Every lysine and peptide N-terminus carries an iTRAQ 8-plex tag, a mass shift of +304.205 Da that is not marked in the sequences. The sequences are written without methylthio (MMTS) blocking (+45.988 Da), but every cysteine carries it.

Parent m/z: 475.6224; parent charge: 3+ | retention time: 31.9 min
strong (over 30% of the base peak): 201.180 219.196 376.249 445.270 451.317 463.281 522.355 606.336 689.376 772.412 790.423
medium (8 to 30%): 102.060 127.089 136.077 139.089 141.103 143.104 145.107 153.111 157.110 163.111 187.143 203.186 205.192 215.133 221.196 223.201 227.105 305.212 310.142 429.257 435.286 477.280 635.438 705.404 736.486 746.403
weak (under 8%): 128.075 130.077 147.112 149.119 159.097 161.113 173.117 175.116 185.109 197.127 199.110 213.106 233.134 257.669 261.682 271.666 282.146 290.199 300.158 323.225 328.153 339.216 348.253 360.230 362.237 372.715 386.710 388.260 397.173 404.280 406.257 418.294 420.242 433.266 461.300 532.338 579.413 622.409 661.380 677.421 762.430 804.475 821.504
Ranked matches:
1. ASPETIAK (99%)
Calculated monoisotopic mass: 1423.8496 Da | Error: -3.0 ppm | Observed mass: 1423.845 Da | Order not fixed by the main ion series: none
Labelled peaks: {"y2(2+)": 261.682, "tag ion": 305.212, "a1": 348.253, "y4-NH3(2+)": 360.230, "b1": 376.249, "y5(2+)": 433.266, "a2": 435.286, "b2-H2O": 445.270, "y1": 451.317, "b2": 463.281, "y2": 522.355, "a3": 532.338, "y3": 635.438, "a4": 661.380, "b4": 689.376, "y4": 736.486, "a5": 762.430, "b5-H2O": 772.412, "b5": 790.423}

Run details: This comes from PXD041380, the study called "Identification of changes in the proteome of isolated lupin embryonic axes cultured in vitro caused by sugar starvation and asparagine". The study's record names Lupinus albus and Lupinus mutabilis. Sample details: material: embryonic axes; time: 96 h in vitro culture; medium: Heller medium. The digestion used trypsin. Source instrument: Q Exactive.